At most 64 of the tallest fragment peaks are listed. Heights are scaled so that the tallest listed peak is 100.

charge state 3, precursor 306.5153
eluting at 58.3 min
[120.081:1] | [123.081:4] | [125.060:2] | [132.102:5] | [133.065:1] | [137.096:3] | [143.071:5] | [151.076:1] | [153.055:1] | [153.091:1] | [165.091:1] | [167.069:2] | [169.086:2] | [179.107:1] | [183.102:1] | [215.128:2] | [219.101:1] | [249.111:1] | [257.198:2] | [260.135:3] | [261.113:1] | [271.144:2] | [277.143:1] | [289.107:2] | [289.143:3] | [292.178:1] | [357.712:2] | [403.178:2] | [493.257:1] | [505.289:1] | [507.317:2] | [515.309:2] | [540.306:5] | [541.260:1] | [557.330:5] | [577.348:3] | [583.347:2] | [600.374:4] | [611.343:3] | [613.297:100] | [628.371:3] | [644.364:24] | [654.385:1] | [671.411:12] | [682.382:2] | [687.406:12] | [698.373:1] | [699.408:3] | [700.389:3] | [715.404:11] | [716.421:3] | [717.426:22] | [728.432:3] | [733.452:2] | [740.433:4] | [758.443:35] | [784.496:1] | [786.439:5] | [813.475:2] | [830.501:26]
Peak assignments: 120.08 (F immonium), 132.10 (y1), 557.33 (int. PRFR), 577.35 (y5), 628.37 (int. PRFRA), 644.36 (b5), 687.41 (a6), 698.37 (b6-NH3), 699.41 (int. PRFRAA), 715.40 (b6), 716.42 (y6-NH3), 733.45 (y6), 758.44 (a7), 786.44 (b7), 813.48 (y7-NH3), 830.50 (y7)
Suggested sequence: SPRFRAAL
Estimated probability: 99%
Next best: -
Elemental formula: C41H68N14O10
Theoretical neutral mass: 916.5243 Da
Share of listed intensity explained: 39%
Cleavages seen: 6 of 7
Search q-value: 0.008
From protein: Arf-GAP with coiled-coil, ANK repeat and PH domain-containing protein 2 (ACAP2, Q15057)
Organism: Homo sapiens
Stretches of unproven order: F4-R5

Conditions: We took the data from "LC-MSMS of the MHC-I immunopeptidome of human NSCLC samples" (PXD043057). The sample under study is from Homo sapiens. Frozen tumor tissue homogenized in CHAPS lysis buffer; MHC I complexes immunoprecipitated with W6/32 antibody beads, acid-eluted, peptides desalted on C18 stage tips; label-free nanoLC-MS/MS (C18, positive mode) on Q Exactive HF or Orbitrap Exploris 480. Sample conditions: material: lung tumor tissue; clinical group: non-small cell lung carcinoma; extract: MHC class I immunoprecipitation (W6/32), eluted peptides. Digestion protocol: none (no protease).